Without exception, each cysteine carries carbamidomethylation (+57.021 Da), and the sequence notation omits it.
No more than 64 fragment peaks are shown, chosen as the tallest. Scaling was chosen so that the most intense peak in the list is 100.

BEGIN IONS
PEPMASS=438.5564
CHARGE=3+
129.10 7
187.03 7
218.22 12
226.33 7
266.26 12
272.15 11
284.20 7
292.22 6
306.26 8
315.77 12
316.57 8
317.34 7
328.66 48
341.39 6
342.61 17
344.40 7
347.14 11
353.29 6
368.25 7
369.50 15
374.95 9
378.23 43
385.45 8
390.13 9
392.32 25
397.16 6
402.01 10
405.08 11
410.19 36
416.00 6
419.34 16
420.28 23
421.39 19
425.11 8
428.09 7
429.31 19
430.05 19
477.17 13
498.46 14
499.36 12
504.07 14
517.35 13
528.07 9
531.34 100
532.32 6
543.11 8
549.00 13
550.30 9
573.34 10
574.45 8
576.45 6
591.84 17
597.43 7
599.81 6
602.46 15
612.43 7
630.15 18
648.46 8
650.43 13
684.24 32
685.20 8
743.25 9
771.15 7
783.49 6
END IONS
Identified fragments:
218.22  y2 +AK
347.14  y3 +E
531.34  y5 +SP
266.26  y5++
630.15  y6 +V
315.77  y6++
397.16  y7++ +Y
528.07  y10++ +GGF
591.84  y11++ +K
684.24  b6
342.61  b6++
783.49  b7 +V
392.32  b7++
549.00  b10++ +SPE
129.10  y1-H2O
504.07  b5-NH3
532.32  y5 isotope
685.20  b6 isotope
Putative peptide: MKGGFYVSPEAK [99%]
PTMs: none
Elemental formula: C60H92N14O17S
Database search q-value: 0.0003
Neutral mass: 1312.647 Da
Order taken from the database: G3-F5, S8-P9, A11-K12

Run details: Source species: Oryza sativa. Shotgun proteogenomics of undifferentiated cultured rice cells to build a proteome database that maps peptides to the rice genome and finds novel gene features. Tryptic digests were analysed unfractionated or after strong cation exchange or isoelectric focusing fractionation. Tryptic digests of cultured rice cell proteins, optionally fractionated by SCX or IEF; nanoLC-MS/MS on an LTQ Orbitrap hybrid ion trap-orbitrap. The sample: material: undifferentiated cultured cells; extract: tryptic digest. Proteins were digested with trypsin. Mass spectrometer: LTQ Orbitrap. The fragment scans are low resolution (about ±0.5 m/z).